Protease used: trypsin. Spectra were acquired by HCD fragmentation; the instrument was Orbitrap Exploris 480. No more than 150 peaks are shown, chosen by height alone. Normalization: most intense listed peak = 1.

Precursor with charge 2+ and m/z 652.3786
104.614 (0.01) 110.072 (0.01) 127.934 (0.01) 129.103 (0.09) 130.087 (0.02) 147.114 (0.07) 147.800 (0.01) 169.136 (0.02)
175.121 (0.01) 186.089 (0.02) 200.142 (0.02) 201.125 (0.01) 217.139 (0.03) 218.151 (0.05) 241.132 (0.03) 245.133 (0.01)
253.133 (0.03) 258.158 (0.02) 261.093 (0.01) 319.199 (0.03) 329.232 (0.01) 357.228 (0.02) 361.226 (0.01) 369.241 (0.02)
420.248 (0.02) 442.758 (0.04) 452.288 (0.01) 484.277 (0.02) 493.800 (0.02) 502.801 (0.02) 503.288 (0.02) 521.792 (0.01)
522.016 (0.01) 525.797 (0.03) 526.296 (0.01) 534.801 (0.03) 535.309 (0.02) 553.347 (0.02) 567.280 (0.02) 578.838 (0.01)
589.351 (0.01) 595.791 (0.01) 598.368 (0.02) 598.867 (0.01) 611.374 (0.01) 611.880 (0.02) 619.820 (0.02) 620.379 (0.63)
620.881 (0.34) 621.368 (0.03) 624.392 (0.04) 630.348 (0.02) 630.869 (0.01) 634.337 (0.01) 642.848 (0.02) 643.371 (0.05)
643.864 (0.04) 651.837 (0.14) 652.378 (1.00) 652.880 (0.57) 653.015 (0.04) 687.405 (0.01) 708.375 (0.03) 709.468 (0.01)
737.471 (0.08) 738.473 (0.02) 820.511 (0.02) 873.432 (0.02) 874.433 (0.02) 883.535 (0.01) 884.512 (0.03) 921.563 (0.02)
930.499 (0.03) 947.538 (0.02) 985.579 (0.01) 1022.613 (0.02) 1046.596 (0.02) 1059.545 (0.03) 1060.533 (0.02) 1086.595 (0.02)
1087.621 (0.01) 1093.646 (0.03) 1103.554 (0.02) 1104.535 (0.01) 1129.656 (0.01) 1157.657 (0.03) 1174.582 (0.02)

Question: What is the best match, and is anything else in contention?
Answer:
#1 TRVPVALM[Oxidation]TTAK	0.99

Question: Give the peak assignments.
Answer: 147.114 = y1, 218.151 = y2, 319.199 = y3, 420.248 = y4, 567.280 = y5, 947.538 = y9, 1046.596 = y10, 258.158 = b2, 357.228 = b3, 553.347 = b5, 624.392 = b6, 737.471 = b7, 369.241 = b7++, 884.512 = b8, 442.758 = b8++, 1086.595 = b10, 1157.657 = b11, 129.103 = y1-H2O, 130.087 = y1-NH3, 200.142 = y2-H2O, 201.125 = y2-NH3, 503.288 = y5-CH4SO, 687.405 = y7-CH4SO, 883.535 = y9-CH4SO, 930.499 = y9-NH3, 241.132 = b2-NH3, 820.511 = b8-CH4SO, 921.563 = b9-CH4SO, 484.277 = b9-H2O++, 1022.613 = b10-CH4SO, 534.801 = b10-H2O++, 1093.646 = b11-CH4SO, 329.232 = a3, 620.379 = p-CH4SO++, 643.371 = p-H2O++, 643.864 = p-NH3++, 652.378 = p++, 620.881 = p-CH4SO++ M+1, 652.880 = p++ M+1, 738.473 = b7 M+1

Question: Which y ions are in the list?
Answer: y1, y2, y3, y4, y5, y9 and y10.